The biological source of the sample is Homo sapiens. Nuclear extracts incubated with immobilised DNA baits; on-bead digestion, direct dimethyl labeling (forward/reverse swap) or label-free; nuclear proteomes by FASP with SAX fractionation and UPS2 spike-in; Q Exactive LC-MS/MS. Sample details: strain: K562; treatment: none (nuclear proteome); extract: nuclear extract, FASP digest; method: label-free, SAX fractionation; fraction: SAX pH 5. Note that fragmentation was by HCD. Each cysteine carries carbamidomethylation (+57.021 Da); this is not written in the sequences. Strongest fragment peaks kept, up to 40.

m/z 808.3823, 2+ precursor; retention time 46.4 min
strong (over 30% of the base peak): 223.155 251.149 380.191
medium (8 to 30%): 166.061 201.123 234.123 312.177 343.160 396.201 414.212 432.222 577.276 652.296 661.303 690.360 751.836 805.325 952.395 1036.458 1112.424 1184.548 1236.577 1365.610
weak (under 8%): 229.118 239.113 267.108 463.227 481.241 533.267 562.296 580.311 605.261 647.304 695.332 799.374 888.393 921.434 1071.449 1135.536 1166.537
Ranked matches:
1. LHETVDATSETHIY, probability 99%
Mods: none
Chemical formula: C70H106N18O26
Error: -1.6 ppm
Bond coverage: 9 of 13
Protein match: Cleavage and polyadenylation specificity factor subunit 2 (CPSF2, Q9P2I0)
Species: Homo sapiens
Assignments:
* 201.123 = int TV
* 223.155 = a2
* 239.113 = int TH
* 251.149 = b2
* 267.108 = int HE
* 380.191 = b3
* 414.212 = y3-H2O
* 432.222 = y3
* 463.227 = b4-H2O
* 481.241 = b4
* 533.267 = y4
* 562.296 = b5-H2O
* 580.311 = b5
* 652.296 = b12-H2O^2
* 661.303 = b12^2
* 695.332 = b6
* 751.836 = y13^2
* 799.374 = precursor-H2O^2
* 921.434 = y8
* 1036.458 = y9
* 1135.536 = y10
* 1166.537 = b11-H2O
* 1184.548 = b11
* 1236.577 = y11
* 1365.610 = y12